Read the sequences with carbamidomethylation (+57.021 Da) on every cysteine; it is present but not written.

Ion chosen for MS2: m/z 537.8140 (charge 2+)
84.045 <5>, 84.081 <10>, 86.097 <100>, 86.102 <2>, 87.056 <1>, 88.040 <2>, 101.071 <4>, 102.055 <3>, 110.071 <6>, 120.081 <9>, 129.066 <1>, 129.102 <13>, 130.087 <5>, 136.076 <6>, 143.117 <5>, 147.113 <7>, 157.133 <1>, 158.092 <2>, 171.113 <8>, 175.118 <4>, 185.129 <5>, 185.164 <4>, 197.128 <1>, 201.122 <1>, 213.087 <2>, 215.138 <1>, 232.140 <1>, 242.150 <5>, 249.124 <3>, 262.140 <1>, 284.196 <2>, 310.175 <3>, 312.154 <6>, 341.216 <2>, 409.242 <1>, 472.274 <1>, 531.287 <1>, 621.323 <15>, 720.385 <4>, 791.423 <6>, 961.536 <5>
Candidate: IGIAVPDVYK [99%]
Chemical formula: C51H83N11O14 | Mass error: +1.3 ppm | Bond coverage: 8 of 9 | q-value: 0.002 | Peptide ends: one end was not made by the enzyme | Residues whose order the peaks leave open: P6-D7
Ion assignments:
84.045 <5> = none, 84.081 <10> = imm(K-NH3), 86.097 <100> = imm(L/I), 86.102 <2> = none, 87.056 <1> = none, 88.040 <2> = imm(D), 101.071 <4> = none, 102.055 <3> = none, 110.071 <6> = none, 120.081 <9> = none, 129.066 <1> = none, 129.102 <13> = y1-H2O, 130.087 <5> = y1-NH3, 136.076 <6> = imm(Y), 143.117 <5> = a2, 147.113 <7> = y1, 157.133 <1> = int IA-CO, 158.092 <2> = none, 171.113 <8> = b2, 175.118 <4> = none, 185.129 <5> = int IA, 185.164 <4> = none, 197.128 <1> = int VP, 201.122 <1> = none, 213.087 <2> = int PD, 215.138 <1> = none, 232.140 <1> = none, 242.150 <5> = int GIA, 249.124 <3> = none, 262.140 <1> = none, 284.196 <2> = b3, 310.175 <3> = y2, 312.154 <6> = int VPD, 341.216 <2> = int GIAV, 409.242 <1> = y3, 472.274 <1> = y9-H2O^2, 531.287 <1> = none, 621.323 <15> = y5, 720.385 <4> = y6, 791.423 <6> = y7, 961.536 <5> = y9

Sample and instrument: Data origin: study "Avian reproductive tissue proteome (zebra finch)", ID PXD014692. The specimen is from Taeniopygia guttata. Sample details: run type: fraction series; extract: RIPA buffer protein extract, SDS-PAGE in-gel tryptic digest. Digest: trypsin. Tandem mass spectra were obtained on Q Exactive by means of HCD fragmentation.